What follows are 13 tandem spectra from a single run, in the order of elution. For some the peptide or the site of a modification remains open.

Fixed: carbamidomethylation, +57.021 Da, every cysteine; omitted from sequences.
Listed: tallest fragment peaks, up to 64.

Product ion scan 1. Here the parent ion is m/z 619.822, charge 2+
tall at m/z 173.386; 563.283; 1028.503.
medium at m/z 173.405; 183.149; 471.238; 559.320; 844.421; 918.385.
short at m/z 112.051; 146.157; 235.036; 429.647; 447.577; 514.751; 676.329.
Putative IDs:
1) LPPEQDPSTVR (85%)
2) anything else (15%)
Peak assignments: a2 (183.149) | y9++ (514.751) | y5 (559.320) | y10++ (563.283) | y9 (1028.503)

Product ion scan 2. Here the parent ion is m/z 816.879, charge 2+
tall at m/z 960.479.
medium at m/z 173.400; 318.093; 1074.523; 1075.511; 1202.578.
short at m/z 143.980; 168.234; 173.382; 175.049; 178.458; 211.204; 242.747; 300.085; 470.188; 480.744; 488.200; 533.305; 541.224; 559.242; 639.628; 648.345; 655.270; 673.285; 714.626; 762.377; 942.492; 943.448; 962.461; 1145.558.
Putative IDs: not identified

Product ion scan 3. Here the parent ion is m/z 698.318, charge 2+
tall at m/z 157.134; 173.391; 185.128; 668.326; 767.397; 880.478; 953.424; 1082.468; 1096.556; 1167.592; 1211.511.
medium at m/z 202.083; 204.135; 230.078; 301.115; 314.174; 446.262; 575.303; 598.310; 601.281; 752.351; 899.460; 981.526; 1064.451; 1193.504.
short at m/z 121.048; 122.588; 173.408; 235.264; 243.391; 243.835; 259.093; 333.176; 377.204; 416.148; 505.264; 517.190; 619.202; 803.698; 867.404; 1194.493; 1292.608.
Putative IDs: unknown

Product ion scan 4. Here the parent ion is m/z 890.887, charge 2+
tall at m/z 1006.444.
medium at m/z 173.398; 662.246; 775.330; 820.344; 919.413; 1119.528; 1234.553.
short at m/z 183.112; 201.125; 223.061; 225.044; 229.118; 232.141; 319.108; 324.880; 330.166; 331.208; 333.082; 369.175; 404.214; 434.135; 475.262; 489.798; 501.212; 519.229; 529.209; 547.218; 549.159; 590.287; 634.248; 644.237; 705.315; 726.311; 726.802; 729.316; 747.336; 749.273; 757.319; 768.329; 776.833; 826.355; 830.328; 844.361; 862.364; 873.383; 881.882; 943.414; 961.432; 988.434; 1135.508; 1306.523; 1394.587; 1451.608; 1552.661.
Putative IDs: unassigned

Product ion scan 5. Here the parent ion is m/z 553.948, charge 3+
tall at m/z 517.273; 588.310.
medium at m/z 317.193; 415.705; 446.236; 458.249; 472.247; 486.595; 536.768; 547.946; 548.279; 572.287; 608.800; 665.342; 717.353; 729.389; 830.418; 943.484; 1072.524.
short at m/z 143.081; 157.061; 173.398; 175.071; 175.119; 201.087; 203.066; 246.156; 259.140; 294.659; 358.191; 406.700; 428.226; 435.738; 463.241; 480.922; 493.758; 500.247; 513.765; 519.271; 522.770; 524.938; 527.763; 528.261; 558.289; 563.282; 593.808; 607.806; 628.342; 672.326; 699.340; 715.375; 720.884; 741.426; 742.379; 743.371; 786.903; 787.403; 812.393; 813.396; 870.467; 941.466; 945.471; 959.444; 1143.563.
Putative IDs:
1) SDKIRDDLEAAEAAR (99%)
Peak assignments: AA internal (143.081) | a2 (175.071) | y1 (175.119) | EA internal (201.087) | b2 (203.066) | y2 (246.156) | y5++ (259.140) | y6++ (294.659) | y3 (317.193) | b6++ (358.191) | b7-H2O++ (406.700) | b7++ (415.705) | y4-H2O (428.226) | y4 (446.236) | b8-H2O++ (463.241) | b8++ (472.247) | y13+++ (486.595) | y5-NH3 (500.247) | y5 (517.273) | y14+++ (524.938) | b9-H2O++ (527.763) | b9-H2O++ isotope (528.261) | b9++ (536.768) | precursor-H2O+++ (547.946) | precursor-H2O+++ isotope (548.279) | b10-H2O++ (563.282) | b10++ (572.287) | y6 (588.310) | b11++ (607.806) | y11++ (608.800) | y12++ (665.342) | b12++ (672.326) | y7-H2O (699.340) | b6 (715.375) | y7 (717.353) | y13++ (729.389) | y14++ (786.903) | y14++ isotope (787.403) | b7-H2O (812.393) | precursor++ (830.418) | b8 (943.484) | y9 (945.471) | b9 (1072.524) | b10 (1143.563)

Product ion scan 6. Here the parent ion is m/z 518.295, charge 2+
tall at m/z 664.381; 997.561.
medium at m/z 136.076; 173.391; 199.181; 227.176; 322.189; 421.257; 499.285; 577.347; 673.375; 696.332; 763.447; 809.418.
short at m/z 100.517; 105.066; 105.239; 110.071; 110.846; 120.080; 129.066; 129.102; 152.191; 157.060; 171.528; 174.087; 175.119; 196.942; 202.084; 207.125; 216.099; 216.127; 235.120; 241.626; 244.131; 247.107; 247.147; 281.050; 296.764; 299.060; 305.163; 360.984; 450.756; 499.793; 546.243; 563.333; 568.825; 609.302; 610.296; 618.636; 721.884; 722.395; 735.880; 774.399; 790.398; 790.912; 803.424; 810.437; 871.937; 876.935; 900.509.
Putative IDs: no peptide assigned

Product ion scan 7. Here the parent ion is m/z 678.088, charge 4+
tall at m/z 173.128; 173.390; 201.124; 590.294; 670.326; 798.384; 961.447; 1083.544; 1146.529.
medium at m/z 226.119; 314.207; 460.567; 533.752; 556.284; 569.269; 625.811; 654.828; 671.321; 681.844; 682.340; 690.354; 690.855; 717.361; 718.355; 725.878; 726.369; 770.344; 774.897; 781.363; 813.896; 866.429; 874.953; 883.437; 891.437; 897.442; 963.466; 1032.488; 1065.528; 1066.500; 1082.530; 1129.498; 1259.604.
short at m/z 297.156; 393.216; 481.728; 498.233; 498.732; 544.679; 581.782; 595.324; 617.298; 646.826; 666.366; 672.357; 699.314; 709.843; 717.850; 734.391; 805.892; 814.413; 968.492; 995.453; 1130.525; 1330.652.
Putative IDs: not identified

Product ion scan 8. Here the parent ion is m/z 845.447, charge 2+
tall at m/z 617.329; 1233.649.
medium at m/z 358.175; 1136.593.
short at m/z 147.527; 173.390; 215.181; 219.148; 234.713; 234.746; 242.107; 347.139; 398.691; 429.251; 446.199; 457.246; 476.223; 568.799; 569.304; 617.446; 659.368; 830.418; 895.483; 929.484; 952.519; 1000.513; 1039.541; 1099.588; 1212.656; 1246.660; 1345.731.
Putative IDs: unassigned

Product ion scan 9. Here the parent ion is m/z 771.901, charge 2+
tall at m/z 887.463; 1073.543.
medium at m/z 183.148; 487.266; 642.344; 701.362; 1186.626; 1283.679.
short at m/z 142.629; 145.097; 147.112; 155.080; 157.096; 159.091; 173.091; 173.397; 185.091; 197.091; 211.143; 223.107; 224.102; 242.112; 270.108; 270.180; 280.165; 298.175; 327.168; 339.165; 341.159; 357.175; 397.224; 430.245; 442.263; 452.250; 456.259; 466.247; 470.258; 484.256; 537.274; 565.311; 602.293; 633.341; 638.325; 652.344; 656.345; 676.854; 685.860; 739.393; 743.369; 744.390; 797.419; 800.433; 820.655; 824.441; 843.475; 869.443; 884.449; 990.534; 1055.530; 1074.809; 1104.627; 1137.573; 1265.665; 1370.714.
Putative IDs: unknown

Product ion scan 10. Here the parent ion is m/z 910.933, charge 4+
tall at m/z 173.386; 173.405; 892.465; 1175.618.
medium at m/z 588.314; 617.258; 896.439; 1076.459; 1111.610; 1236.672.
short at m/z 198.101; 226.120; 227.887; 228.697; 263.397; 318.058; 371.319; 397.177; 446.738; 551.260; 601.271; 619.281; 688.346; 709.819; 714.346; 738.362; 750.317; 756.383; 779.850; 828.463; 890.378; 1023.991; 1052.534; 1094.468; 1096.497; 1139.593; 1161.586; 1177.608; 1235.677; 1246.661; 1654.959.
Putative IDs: unknown

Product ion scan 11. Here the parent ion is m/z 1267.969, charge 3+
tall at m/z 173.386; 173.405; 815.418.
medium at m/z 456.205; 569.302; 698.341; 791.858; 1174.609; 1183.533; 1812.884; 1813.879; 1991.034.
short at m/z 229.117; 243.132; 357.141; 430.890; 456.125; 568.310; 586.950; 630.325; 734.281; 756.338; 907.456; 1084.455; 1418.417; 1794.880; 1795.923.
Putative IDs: not identified

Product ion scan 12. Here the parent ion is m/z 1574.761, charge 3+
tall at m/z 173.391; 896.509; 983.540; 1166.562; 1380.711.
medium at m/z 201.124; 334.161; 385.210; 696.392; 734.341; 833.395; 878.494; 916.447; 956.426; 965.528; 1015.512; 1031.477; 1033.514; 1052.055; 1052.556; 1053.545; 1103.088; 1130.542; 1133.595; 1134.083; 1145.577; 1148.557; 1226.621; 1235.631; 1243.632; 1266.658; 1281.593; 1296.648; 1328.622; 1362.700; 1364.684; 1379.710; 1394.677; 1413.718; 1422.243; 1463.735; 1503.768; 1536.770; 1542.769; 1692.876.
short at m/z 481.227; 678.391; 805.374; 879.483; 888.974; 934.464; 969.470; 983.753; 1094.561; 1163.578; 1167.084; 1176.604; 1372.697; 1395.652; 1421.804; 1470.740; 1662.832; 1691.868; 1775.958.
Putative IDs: unidentified

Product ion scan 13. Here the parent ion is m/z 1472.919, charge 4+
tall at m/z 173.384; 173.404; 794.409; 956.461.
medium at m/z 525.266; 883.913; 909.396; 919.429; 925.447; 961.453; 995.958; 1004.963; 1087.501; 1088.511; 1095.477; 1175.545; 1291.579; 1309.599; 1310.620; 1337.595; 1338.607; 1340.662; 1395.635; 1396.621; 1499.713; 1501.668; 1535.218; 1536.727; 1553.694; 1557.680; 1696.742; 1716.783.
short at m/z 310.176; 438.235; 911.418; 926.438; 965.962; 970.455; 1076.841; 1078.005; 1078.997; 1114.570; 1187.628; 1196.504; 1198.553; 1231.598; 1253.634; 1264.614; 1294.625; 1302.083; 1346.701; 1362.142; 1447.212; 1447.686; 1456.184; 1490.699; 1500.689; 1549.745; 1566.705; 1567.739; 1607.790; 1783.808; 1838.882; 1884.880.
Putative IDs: unidentified

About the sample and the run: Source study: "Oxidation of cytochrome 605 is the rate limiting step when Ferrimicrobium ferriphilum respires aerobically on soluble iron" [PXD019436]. Sample: Ferrimicrobium acidiphilum DSM 19497. Sample conditions: run type: fraction series; strain: DSM 19497; material: cells; fraction: basic reverse phase fraction 02. Digested with trypsin. Peptides were fragmented with HCD and the spectra were recorded on Orbitrap Fusion.